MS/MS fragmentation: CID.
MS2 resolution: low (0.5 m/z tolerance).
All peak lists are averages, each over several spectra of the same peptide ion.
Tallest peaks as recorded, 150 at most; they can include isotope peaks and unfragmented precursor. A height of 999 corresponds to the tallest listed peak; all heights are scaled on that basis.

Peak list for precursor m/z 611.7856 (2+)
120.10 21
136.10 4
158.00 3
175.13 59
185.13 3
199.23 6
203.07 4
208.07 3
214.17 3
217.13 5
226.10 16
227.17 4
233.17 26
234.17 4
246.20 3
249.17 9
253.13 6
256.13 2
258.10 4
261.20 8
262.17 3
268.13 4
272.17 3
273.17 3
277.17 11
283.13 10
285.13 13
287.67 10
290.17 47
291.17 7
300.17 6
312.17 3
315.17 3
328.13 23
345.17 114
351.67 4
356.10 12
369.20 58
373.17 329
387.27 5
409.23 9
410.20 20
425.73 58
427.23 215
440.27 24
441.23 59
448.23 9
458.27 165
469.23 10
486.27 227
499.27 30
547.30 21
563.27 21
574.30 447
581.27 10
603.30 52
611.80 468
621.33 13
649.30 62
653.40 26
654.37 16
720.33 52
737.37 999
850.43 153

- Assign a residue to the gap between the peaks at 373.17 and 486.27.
  A residue mass of 113.08, that of leucine or isoleucine (L/I), matches the observed gap of 113.10.

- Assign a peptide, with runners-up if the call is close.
  1. E[Glu->pyro-Glu]NFIYFHDR | 0.99

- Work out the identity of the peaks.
  120.10: imm. F; 175.13: y_1; 290.17: y_2; 345.17: a_3; 369.20: y_5^2; 373.17: b_3; 410.20: y_3-NH3; 425.73: y_6^2; 427.23: y_3; 458.27: a_4 or b_7-H2O^2; 486.27: b_4; 499.27: y_7^2; 547.30: y_8-H2O^2; 574.30: y_4; 649.30: b_5; 720.33: y_5-NH3; 737.37: y_5; 850.43: y_6

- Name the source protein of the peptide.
  Long-chain fatty acid transport protein 2 (Slc27a2, P97524), residues 472 to 480.

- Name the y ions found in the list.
  y1, y2, y3, y4, y5, y6 and y7.

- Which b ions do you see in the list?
  b3, b4 and b5.

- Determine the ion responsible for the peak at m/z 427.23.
  The annotation at m/z 427.23 is y_3, which stands for the last 3 residues (HDR), charge 1+.